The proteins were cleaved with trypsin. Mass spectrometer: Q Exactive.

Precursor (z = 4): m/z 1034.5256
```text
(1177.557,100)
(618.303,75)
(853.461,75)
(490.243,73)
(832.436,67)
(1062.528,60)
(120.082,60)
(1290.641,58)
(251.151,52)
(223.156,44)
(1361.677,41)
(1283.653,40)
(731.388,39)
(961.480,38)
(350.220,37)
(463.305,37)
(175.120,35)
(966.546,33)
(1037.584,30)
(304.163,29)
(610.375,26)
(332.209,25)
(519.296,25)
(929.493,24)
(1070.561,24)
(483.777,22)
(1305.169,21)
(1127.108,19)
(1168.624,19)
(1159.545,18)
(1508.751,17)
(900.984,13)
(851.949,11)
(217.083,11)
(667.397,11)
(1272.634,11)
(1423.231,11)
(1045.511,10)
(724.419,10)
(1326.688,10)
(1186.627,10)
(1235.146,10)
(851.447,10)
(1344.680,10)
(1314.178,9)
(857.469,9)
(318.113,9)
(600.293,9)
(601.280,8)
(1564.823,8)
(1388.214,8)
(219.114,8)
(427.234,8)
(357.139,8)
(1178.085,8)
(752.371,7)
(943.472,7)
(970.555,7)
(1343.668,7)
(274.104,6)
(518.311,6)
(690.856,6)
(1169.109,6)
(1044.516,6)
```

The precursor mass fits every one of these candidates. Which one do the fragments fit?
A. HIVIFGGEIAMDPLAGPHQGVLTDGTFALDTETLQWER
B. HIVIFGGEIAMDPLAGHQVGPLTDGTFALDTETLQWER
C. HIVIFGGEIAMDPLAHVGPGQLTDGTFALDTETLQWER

Chosen: C (HIVIFGGEIAMDPLAHVGPGQLTDGTFALDTETLQWER). For the b and y ions, the match counts are 33 for A, 33 for B and 36 for C.

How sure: almost certain
Assignments: y9+ (1177.557) | y4+ (618.303) | b8+ (853.461) | y3+ (490.243) | y6+ (832.436) | y8+ (1062.528) | F immonium (120.082) | y10+ (1290.641) | b2+ (251.151) | a2+ (223.156) | y11+ (1361.677) | b12+ (1283.653) | y5+ (731.388) | y7+ (961.480) | b3+ (350.220) | b4+ (463.305) | y1+ (175.120) | b9+ (966.546) | b10+ (1037.584) | y2+ (304.163) | b5+ (610.375) | b3-H2O+ (332.209) | b10++ (519.296) | b18++ (929.493) | b21++ (1070.561) | b9++ (483.777) | b26-H2O++ (1305.169) | b22++ (1127.108) | b11+ (1168.624) | y9-H2O+ (1159.545) | y12+ (1508.751) | b17++ (900.984) | b16++ iso1 (851.949) | internal TD (217.083) | b6+ (667.397) | y10-H2O+ (1272.634) | b28++ (1423.231) | y8-NH3+ (1045.511) | b7+ (724.419) | b24++ (1235.146) | b16++ (851.447) | y11-H2O+ iso1 (1344.680) | b26++ (1314.178) | internal AMD (318.113) | y4-H2O+ (600.293) | y4-NH3+ (601.280) | b15+ (1564.823) | internal FA (219.114) | b8++ (427.234) | y7-H2O+ (943.472) | y11-H2O+ (1343.668) | internal TDG (274.104) | internal PLAHV (518.311) | b13++ (690.856) | b23-NH3++ (1169.109) | y8-H2O+ (1044.516)